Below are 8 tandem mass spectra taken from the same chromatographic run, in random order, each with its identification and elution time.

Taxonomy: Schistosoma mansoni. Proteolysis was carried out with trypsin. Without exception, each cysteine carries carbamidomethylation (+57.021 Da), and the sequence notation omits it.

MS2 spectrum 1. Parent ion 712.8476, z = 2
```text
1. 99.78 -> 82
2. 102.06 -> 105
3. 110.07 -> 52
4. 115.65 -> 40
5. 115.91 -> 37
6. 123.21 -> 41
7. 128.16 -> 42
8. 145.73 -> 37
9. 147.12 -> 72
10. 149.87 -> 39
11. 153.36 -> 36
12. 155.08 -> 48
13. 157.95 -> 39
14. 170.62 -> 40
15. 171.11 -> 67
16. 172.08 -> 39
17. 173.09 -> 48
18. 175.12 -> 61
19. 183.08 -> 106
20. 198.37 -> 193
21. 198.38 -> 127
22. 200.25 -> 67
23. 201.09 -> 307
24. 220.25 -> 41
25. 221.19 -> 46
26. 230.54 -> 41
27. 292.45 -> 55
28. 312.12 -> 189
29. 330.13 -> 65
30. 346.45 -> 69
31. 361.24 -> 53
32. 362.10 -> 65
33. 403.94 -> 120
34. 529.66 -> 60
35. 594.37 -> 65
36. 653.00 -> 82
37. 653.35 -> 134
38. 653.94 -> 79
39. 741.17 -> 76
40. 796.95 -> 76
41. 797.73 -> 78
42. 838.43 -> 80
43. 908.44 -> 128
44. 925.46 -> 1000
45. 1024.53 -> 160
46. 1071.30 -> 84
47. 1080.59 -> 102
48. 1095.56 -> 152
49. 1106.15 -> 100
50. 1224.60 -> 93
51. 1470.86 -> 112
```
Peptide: EAEAVSNAHQNVR
Conf.: very strong, 99%
Also possible: none
Ions assigned: a1 at 102.06, immonium H at 110.07, internal AV at 171.11, a2 at 173.09, y1 at 175.12, b2-H2O at 183.08, b2 at 201.09, b3-H2O at 312.12, b3 at 330.13, y5 at 653.35, y7 at 838.43, y8-NH3 at 908.44, y8 at 925.46, y9 at 1024.53, y10 at 1095.56, y11 at 1224.60
Recorded at 17.2 min

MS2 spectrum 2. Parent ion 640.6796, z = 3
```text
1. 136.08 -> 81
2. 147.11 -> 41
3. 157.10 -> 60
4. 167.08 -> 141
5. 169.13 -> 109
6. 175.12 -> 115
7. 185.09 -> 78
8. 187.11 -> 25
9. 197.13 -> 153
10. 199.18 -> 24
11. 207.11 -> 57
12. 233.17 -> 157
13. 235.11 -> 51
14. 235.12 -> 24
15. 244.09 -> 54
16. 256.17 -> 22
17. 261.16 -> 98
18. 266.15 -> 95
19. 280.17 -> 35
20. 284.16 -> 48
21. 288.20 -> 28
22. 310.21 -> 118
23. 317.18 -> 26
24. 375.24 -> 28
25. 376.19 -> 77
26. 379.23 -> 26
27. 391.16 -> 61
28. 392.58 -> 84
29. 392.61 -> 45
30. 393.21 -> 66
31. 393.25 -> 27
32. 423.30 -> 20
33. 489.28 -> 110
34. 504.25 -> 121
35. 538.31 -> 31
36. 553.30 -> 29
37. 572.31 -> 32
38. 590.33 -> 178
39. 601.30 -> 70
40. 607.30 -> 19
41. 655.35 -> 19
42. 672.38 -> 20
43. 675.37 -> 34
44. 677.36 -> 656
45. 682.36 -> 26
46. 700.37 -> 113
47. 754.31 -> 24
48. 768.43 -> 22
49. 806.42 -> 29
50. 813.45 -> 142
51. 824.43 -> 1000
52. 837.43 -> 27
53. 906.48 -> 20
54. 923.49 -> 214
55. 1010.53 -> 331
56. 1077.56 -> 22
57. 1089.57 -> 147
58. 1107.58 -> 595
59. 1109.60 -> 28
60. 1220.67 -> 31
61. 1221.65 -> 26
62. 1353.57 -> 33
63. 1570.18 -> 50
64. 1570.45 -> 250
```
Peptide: IFDQPVLPSVFSTNSLR
Conf.: very strong, 99%
Also possible: none
Ions assigned: internal PS-CO at 157.10, internal PS-H2O at 167.08, internal PV-CO at 169.13, y1 at 175.12, internal PS at 185.09, internal SV at 187.11, internal PV at 197.13, internal FS-CO at 207.11, a2 at 233.17, internal FS at 235.11, internal DQ at 244.09, b2 at 261.16, internal PSV-H2O at 266.15, internal PSV at 284.16, y2 at 288.20, internal PVL at 310.21, y3 at 375.24, b3 at 376.19, internal FDQ at 391.16, y4 at 489.28, b4 at 504.25, y5-H2O at 572.31, y5 at 590.33, b5 at 601.30, a6 at 672.38, y6 at 677.36, b6-H2O at 682.36, b6 at 700.37, y7-H2O at 806.42, b7 at 813.45, y7 at 824.43, y8-NH3 at 906.48, y8 at 923.49, y9 at 1010.53, y10-H2O at 1089.57, y10 at 1107.58, y11 at 1220.67
Recorded at 70.6 min

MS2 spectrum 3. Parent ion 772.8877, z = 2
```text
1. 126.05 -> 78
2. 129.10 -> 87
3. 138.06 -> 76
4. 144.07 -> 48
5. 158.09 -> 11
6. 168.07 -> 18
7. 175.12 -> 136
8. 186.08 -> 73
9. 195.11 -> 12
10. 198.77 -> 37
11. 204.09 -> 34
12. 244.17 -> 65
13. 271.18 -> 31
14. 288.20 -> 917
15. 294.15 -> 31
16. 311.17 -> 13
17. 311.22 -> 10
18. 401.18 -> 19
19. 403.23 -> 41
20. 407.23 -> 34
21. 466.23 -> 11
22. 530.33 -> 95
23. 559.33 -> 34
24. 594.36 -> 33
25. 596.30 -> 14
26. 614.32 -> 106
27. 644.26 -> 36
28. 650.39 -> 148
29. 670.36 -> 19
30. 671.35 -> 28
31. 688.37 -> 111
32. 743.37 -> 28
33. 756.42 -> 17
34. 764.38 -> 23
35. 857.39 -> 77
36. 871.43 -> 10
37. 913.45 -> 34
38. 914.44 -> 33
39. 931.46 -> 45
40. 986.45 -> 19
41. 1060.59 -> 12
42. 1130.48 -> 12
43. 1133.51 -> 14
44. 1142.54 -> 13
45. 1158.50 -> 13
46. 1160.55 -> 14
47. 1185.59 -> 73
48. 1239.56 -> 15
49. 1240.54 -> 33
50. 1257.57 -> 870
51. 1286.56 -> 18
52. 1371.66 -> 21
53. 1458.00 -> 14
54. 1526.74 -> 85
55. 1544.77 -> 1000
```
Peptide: KLQEDQDERDLR
Conf.: very strong, 99%
Also possible: none
Ions assigned: y1-NH3 at 158.09, y1 at 175.12, y2-NH3 at 271.18, y2 at 288.20, internal DER at 401.18, y3 at 403.23, y7++ at 466.23, y4 at 559.33, b5-H2O at 596.30, b5 at 614.32, y5-H2O at 670.36, y5-NH3 at 671.35, y5 at 688.37, p-NH3++ at 764.38, b7 at 857.39, y7-H2O at 913.45, y7-NH3 at 914.44, y7 at 931.46, b8 at 986.45, b9 at 1142.54, y9-NH3 at 1158.50, b10-H2O at 1239.56, b10-NH3 at 1240.54, b10 at 1257.57, y10-NH3 at 1286.56, p at 1544.77
Recorded at 20.7 min

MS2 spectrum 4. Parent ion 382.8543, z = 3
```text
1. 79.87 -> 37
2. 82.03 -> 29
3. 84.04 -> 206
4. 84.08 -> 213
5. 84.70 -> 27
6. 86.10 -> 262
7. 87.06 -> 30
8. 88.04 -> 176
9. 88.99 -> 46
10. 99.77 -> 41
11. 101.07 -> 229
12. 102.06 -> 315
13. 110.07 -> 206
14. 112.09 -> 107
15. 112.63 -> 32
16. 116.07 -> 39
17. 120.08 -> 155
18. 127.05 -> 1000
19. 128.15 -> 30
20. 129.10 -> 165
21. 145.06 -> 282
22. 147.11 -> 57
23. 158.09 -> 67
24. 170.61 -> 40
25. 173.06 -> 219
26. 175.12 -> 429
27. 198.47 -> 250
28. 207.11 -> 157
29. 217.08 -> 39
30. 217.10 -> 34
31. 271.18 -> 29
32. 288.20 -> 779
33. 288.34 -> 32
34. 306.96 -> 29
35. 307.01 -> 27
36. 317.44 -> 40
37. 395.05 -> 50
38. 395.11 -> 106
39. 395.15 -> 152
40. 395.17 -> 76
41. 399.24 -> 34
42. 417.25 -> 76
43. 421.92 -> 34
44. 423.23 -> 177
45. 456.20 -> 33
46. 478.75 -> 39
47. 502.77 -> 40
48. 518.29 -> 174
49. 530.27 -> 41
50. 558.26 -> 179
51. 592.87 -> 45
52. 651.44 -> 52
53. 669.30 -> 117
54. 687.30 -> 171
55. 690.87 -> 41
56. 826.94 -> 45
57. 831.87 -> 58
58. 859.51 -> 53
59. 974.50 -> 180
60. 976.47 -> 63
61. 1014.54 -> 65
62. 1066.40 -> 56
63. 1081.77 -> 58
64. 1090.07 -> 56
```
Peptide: GDEGNRTEIR
Conf.: very strong, 99%
Also possible: none
Ions assigned: immonium E-H2O at 84.04, immonium L/I at 86.10, immonium N at 87.06, immonium D at 88.04, immonium E at 102.06, immonium R-NH3 at 112.09, a2 at 145.06, y1-NH3 at 158.09, b2 at 173.06, y1 at 175.12, y2-NH3 at 271.18, y2 at 288.20, y3-H2O at 399.24, y3 at 417.25, y7++ at 423.23, y8-H2O++ at 478.75, y4 at 518.29, y8 at 974.50
Recorded at 16.0 min

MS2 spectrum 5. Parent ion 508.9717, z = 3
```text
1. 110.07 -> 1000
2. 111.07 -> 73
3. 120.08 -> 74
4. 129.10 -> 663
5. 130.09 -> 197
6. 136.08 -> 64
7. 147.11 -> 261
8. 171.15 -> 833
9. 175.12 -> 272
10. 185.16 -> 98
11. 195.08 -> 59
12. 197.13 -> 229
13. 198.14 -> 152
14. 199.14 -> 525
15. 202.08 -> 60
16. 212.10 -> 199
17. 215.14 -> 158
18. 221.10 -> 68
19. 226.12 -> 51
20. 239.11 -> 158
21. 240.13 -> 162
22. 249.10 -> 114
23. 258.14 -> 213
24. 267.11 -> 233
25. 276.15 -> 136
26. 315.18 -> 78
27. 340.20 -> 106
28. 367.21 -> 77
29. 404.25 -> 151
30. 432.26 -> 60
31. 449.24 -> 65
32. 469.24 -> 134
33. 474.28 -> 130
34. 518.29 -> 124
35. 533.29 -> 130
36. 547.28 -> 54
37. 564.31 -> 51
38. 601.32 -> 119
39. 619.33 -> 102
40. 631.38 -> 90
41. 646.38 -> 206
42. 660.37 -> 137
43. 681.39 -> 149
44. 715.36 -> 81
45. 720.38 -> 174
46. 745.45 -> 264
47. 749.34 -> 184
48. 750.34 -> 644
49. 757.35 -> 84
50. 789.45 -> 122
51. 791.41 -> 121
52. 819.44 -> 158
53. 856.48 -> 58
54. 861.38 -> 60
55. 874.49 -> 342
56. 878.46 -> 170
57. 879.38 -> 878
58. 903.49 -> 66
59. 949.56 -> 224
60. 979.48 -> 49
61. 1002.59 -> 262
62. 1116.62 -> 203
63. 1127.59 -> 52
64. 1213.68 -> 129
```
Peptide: VVLPNKEVIEKEK
Conf.: very strong, 99%
Also possible: none
Ions assigned: y1-H2O at 129.10, y1-NH3 at 130.09, y1 at 147.11, a2 at 171.15, b2 at 199.14, y2-H2O at 258.14, y2 at 276.15, y5-NH3++ at 315.18, internal PNK at 340.20, y3 at 404.25, internal PNKE at 469.24, y4 at 533.29, y5 at 646.38, b12-NH3++ at 681.39, y6 at 745.45, y7-H2O at 856.48, y7 at 874.49, y8 at 1002.59, y9 at 1116.62, y10 at 1213.68
Recorded at 30.5 min

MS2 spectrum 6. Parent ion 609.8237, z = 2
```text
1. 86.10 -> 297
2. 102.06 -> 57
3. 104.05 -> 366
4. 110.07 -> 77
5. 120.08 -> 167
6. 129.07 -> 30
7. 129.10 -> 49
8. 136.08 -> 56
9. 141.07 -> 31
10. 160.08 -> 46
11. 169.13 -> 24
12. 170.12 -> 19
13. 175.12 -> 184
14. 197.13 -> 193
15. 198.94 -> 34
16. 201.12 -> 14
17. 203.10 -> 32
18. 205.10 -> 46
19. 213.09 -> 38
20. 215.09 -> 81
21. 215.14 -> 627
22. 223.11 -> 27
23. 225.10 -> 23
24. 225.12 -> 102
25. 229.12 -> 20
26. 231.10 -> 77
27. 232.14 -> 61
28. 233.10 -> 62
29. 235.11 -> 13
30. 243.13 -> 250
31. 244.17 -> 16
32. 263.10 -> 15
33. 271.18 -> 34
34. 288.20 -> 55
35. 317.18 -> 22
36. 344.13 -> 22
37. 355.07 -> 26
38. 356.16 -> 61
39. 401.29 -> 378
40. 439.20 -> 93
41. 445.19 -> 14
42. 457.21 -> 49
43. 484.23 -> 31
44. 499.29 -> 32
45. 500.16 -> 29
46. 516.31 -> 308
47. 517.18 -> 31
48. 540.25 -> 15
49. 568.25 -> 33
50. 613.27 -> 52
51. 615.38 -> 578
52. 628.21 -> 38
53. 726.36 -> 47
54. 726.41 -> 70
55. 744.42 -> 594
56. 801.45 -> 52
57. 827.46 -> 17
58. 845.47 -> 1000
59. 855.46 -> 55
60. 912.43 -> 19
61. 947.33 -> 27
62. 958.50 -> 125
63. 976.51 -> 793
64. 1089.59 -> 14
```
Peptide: ELMTEVDLLR
Conf.: very strong, 99%
Also possible: none
Ions assigned: immonium L/I at 86.10, a1 at 102.06, immonium M at 104.05, y1 at 175.12, internal EV-CO at 201.12, internal TE-CO at 203.10, internal MT-CO at 205.10, internal TE-H2O at 213.09, internal MT-H2O at 215.09, a2 at 215.14, b2-H2O at 225.12, internal EV at 229.12, internal TE at 231.10, internal MT at 233.10, b2 at 243.13, y2-NH3 at 271.18, y2 at 288.20, b3-H2O at 356.16, y3 at 401.29, internal TEVD at 445.19, b4-H2O at 457.21, y4-NH3 at 499.29, y4 at 516.31, y5 at 615.38, y6-H2O at 726.41, y6 at 744.42, y7-H2O at 827.46, y7 at 845.47, y8-H2O at 958.50, y8 at 976.51, y9 at 1089.59
Recorded at 59.3 min

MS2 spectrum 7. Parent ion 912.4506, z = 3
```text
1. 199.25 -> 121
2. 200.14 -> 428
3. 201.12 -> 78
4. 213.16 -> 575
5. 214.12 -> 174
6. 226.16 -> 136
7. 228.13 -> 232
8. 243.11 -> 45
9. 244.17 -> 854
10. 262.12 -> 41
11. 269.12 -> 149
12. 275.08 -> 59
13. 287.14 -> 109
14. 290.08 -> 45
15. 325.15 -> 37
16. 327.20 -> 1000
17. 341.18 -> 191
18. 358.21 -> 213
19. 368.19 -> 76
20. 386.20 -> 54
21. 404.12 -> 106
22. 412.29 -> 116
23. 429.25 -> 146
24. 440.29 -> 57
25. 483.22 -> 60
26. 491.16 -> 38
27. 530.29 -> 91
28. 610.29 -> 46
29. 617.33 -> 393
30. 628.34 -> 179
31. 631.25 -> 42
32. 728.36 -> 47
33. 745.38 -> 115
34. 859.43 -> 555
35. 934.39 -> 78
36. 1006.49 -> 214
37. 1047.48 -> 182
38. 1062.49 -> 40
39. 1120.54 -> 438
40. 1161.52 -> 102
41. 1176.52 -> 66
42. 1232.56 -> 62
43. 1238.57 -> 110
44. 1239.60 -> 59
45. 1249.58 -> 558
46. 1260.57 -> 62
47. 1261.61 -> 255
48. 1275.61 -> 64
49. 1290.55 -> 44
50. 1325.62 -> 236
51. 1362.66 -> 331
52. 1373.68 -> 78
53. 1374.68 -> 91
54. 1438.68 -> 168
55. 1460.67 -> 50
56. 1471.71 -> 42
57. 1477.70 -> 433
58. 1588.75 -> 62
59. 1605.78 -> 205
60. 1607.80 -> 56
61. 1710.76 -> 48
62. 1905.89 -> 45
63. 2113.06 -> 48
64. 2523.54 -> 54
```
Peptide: IVNINCESSLKDIENFNQSTANPK
Conf.: very strong, 99%
Also possible: none
Ions assigned: internal NI-CO at 200.14, internal SL at 201.12, b2 at 213.16, internal VN at 214.12, y2-H2O at 226.16, internal NI at 228.13, internal NQ at 243.11, y2 at 244.17, internal NF at 262.12, internal TAN-H2O at 269.12, internal NC at 275.08, internal TAN at 287.14, internal CE at 290.08, b3 at 327.20, y3-NH3 at 341.18, y3 at 358.21, internal NCE at 404.12, a4 at 412.29, y4 at 429.25, b4 at 440.29, internal NCES at 491.16, y5 at 530.29, y6 at 617.33, y7-NH3 at 728.36, y7 at 745.38, y8 at 859.43, y9 at 1006.49, y10 at 1120.54, y11-NH3 at 1232.56, y11 at 1249.58, y12 at 1362.66, b12 at 1373.68, b12 13C at 1374.68, y13-NH3 at 1460.67, y13 at 1477.70, y14-NH3 at 1588.75, y14 at 1605.78
Recorded at 52.4 min

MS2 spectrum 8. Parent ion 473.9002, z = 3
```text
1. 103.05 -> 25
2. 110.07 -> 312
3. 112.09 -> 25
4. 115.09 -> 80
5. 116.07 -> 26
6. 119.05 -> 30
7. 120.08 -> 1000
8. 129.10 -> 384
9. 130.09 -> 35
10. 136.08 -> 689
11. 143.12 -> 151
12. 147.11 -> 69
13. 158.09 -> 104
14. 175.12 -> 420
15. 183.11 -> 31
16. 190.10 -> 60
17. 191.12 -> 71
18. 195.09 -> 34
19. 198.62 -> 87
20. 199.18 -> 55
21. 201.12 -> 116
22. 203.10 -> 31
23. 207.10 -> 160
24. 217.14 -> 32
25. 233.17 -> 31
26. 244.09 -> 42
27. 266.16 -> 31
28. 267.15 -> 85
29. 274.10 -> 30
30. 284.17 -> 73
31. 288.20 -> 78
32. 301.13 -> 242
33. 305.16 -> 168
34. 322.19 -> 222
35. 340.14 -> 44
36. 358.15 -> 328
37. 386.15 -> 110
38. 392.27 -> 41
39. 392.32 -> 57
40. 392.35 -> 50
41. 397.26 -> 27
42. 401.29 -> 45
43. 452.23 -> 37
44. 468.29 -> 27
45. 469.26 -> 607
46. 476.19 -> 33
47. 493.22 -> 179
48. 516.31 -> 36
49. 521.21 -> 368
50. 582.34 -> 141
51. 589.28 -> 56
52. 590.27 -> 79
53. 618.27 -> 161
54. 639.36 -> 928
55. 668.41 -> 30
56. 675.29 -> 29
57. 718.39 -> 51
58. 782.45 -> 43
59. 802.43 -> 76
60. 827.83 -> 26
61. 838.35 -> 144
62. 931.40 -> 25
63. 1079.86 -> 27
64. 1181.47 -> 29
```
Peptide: YHGYPYGLFFR
Conf.: very strong, 99%
Also possible: none
Ions assigned: immonium H at 110.07, immonium R-NH3 at 112.09, immonium F at 120.08, immonium Y at 136.08, y1-NH3 at 158.09, y1 at 175.12, internal HG at 195.09, b2 at 301.13, y2-NH3 at 305.16, y2 at 322.19, b3-H2O at 340.14, b3 at 358.15, y3-NH3 at 452.23, y3 at 469.26, a4 at 493.22, b4 at 521.21, y4 at 582.34, a5 at 590.27, b5 at 618.27, y5 at 639.36, y6 at 802.43, b7 at 838.35
Recorded at 59.0 min